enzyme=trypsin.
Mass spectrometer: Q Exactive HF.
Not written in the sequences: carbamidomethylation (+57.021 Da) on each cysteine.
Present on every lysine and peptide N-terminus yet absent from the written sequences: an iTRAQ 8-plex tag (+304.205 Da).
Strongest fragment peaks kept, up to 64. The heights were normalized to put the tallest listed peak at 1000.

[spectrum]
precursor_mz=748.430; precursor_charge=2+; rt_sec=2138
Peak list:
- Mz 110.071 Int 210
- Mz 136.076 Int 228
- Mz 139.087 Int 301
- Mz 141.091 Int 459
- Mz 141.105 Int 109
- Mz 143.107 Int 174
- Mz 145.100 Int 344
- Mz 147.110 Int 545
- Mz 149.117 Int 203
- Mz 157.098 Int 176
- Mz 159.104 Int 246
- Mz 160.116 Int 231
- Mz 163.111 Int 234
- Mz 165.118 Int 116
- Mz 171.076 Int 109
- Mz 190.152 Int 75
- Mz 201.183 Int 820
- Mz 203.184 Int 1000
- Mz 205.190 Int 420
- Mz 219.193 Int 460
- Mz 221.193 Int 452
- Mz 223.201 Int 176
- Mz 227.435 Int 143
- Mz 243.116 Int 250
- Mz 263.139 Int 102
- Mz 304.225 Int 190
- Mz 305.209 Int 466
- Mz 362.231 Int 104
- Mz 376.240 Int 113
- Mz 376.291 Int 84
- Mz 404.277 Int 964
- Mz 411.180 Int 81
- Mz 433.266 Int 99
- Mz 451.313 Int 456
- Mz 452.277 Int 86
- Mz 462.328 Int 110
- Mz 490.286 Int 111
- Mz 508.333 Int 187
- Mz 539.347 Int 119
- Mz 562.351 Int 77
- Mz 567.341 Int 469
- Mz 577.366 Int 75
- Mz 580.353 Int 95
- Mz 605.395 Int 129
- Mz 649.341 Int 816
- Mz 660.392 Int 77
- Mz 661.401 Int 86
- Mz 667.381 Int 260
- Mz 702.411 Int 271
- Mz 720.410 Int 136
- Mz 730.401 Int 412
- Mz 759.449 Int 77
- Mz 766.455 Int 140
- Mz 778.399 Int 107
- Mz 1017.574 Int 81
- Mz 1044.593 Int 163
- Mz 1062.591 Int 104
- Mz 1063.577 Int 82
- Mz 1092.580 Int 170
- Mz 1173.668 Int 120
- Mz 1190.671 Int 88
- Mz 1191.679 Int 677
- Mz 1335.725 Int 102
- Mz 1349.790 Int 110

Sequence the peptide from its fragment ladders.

Precursor m/z = 748.430, charge = 2+, neutral mass = 1494.845 Da.

y series (read from the C-terminus; start 19.018, water plus a proton):
y1 451.313: +432.295 = K(+304.21)
y2 580.353: +129.040 = E
y3 667.381: +87.028 = S
y4 766.455: +99.074 = V
y6 1092.580: +326.125 = maybe Y + Y
Gap from the last y ion to MH+: 403.27 = V with the terminal +304.21

Take a proton (1.007) as the start and read the b series from the N-terminus:
b1 404.277: +403.270 = V with the terminal +304.21
b2 567.341: +163.064 = Y
b3 730.401: +163.060 = Y

The peptide that matches is VYYVSEK, with a calculated mass of 1494.854 Da.

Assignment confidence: 99%
Peak assignments:
* 451.31 = y1 +K
* 580.35 = y2 +E
* 667.38 = y3 +S
* 766.46 = y4 +V
* 1092.58 = y6 +YY
* 404.28 = b1 +V
* 567.34 = b2 +Y
* 730.40 = b3 +Y
* 562.35 = y2-H2O
* 539.35 = a2
* 702.41 = a3
* 136.08 = immonium Y
* 305.21 = intact tag